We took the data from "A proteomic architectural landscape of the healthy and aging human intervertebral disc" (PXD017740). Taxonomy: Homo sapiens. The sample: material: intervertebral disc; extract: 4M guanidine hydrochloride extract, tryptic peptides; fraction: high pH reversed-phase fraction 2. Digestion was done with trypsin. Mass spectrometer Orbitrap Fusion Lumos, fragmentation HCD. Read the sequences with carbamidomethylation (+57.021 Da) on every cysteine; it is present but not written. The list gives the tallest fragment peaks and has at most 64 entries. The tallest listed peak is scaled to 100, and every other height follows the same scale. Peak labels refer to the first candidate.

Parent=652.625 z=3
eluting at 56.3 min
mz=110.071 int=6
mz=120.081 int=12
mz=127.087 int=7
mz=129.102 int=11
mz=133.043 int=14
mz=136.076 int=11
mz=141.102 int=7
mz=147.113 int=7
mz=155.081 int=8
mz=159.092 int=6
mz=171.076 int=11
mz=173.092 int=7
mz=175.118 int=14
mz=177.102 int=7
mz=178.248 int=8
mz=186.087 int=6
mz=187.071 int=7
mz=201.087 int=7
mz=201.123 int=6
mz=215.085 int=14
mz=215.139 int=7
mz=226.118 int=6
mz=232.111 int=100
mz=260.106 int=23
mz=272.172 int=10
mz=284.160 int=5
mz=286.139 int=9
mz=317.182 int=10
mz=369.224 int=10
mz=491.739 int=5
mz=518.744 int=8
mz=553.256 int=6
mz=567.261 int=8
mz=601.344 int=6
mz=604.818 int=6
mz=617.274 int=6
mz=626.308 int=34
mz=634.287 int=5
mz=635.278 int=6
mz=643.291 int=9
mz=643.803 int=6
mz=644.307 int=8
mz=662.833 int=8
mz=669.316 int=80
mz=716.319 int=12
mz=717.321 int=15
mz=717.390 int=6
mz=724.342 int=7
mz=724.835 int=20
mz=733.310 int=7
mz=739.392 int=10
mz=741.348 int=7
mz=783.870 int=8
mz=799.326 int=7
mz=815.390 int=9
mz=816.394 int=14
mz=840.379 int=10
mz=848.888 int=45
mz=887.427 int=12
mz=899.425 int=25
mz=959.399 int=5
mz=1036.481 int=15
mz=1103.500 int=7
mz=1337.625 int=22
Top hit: no confident match